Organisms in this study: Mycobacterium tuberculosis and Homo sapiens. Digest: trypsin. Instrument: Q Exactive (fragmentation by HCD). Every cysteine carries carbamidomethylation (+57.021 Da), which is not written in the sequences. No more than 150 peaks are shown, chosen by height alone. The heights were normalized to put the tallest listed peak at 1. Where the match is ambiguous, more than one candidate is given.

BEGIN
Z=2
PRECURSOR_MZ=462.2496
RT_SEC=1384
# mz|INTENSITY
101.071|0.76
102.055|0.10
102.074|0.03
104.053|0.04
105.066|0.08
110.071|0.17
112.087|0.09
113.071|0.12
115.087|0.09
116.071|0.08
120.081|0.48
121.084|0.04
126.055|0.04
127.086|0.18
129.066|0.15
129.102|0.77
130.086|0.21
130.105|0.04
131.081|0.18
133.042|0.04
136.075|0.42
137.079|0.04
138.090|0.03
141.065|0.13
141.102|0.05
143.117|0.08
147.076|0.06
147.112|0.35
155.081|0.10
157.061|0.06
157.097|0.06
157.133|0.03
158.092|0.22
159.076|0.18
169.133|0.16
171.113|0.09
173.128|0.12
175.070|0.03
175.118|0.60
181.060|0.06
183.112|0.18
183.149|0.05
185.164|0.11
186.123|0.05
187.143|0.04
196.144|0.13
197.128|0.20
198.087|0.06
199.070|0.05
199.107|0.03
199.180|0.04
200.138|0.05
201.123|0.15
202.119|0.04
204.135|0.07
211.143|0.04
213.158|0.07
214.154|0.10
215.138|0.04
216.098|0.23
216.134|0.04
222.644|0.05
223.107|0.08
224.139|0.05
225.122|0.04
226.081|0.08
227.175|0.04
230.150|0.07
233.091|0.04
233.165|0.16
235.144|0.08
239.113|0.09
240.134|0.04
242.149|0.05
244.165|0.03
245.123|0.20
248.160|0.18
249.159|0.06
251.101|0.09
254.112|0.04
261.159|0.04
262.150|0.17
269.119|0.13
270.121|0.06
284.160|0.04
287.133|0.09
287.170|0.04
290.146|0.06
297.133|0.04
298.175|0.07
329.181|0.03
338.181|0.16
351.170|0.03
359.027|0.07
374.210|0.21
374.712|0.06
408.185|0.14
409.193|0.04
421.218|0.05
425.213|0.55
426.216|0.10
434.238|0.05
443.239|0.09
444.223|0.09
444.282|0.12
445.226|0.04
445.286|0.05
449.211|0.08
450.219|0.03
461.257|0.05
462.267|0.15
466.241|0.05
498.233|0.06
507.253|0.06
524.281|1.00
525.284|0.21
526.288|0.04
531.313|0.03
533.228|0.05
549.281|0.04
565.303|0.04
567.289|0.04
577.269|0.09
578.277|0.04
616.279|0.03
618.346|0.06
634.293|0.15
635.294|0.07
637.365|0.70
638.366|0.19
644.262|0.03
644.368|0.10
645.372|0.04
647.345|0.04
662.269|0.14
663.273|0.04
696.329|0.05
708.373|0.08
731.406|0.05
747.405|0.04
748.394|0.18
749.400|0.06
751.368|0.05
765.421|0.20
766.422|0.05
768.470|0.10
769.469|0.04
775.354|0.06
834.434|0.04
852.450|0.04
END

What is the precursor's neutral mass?
Take the m/z, subtract 1.00728, multiply what remains by 2, and you get 922.485 Da.

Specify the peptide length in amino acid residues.
8 residues.

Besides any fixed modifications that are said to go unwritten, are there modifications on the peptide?
None to report.

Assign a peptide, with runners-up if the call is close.
* KSPSVYSR (high)

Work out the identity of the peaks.
112.087  R-17 immonium
136.075  Y immonium
137.079  Y immonium iso1
158.092  y1-17
175.118  y1
199.107  b2-17
216.134  b2
245.123  y2-17
262.150  y2
284.160  int(PSV)
408.185  y3-17
425.213  y3
426.216  y3 iso1
507.253  y4-17
524.281  y4
525.284  y4 iso1
526.288  y4 iso2

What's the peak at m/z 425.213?
Assignment for m/z 425.213: y3, i.e. the last 3 residues (YSR), charge 1+.